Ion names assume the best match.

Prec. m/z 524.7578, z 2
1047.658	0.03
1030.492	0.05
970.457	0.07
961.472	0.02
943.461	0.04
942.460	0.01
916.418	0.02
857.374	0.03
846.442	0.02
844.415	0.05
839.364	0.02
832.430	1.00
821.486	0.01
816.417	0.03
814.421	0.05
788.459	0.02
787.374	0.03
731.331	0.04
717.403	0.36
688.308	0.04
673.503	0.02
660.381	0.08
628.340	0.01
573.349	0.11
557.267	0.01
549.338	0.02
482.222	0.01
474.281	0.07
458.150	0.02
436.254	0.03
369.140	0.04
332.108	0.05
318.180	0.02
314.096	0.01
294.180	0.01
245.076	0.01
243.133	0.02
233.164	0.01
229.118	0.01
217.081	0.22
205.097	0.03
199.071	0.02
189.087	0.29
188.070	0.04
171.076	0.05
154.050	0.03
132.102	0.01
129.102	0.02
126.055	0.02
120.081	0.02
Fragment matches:
205.097 y1 +W
318.180 y2 +L
474.281 y3 +R
573.349 y4 +V
660.381 y5 +S
717.403 y6 +G
832.430 y7 +D
961.472 y8 +E
217.081 b2 +SE
332.108 b3 +D
731.331 b7
844.415 b8 +L
814.421 y7-H2O
943.461 y8-H2O
199.071 b2-H2O
314.096 b3-H2O
458.150 b5-H2O
189.087 a2
816.417 a8
245.076 internal-ED
Peptide: SEDGSVRLW [90%] or SEDGSVRIW [10%]
The I/L forms fit the peaks equally well.
Modified residues: none | Elemental formula: C45H69N13O16 | Monoisotopic mass: 1047.4985 Da | Stretches of unproven order: none

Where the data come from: organism=Homo sapiens. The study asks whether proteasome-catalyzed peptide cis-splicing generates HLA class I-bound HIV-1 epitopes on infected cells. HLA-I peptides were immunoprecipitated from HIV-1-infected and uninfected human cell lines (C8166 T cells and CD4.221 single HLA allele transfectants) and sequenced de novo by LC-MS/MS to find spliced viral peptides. Experimental condition: strain: C8166; material: T cell line cells; treatment: HIV-1 IIIB infection; extract: HLA class I-bound peptides (W6/32 immunoprecipitation). The experiment did not involve protease digestion of the sample. Run on Orbitrap Fusion Lumos.